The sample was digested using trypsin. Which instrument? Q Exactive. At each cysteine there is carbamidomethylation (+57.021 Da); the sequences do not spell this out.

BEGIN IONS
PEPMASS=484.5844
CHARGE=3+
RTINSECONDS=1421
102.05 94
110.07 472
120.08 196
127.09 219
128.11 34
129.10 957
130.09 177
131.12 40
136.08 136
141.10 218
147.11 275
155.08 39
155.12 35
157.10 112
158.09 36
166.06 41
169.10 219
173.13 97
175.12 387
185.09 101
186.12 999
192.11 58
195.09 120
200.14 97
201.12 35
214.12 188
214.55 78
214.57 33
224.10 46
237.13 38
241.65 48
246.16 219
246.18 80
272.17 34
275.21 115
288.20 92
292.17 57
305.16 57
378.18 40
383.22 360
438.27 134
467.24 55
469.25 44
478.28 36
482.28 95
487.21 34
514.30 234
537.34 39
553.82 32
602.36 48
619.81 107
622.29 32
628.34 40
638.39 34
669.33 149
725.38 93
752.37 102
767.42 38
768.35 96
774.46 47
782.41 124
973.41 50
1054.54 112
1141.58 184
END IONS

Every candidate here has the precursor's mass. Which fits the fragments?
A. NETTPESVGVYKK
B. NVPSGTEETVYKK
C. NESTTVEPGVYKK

B. Matched b and y ions stand at 4 for A, 10 for B and 4 for C.

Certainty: secure, 99%
Peak identities: imm. E at 102.05 | y1-H2O at 129.10 | y1-NH3 at 130.09 | imm. Y at 136.08 | y1 at 147.11 | a2 at 186.12 | b2 at 214.12 | y2 at 275.21 | y3 at 438.27 | y4 at 537.34 | y11 2+ at 619.81 | y5 at 638.39 | y6 at 767.42 | y9 at 1054.54 | y10 at 1141.58